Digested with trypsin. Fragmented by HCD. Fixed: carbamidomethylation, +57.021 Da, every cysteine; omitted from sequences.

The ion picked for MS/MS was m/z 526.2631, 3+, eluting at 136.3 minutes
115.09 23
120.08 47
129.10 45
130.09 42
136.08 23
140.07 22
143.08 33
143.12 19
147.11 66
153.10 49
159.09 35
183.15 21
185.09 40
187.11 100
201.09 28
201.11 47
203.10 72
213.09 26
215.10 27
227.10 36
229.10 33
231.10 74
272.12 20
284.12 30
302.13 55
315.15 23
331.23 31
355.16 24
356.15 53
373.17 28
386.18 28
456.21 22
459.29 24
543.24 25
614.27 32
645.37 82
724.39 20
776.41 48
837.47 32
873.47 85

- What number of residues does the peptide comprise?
  Number of residues: 14.

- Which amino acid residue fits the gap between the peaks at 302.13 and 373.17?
  Delta = 71.04; match: alanine (A) (residue mass 71.04).

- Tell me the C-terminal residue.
  K, that is, lysine.

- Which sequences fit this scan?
  TEAAETTPMWQALK, almost certain

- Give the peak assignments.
  - y7, 873.47
- y5, 645.37
- b2, 231.10
- a2, 203.10
- y1, 147.11
- b3, 302.13
- y6, 776.41
- int(PM-CO), 201.11
- y1-H2O, 129.10
- y1-NH3, 130.09
- W immonium, 159.09
- int(AA), 143.08
- int(PM), 229.10
- y3, 331.23
- b3-H2O, 284.12
- int(EA), 201.09
- int(WQA), 386.18
- b4, 373.17
- b2-H2O, 213.09
- int(PMWQ), 543.24
- b4-H2O, 355.16
- y4, 459.29
- int(AA-CO), 115.09
- int(WQ), 315.15
- int(EAA), 272.12

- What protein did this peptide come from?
  Adenosine 3'-phospho 5'-phosphosulfate transporter 1 (SLC35B2, Q8TB61), residues 98 to 111.

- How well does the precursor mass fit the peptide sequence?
  The calculated value is m/z 526.2607, and the resulting error is +4.5 ppm.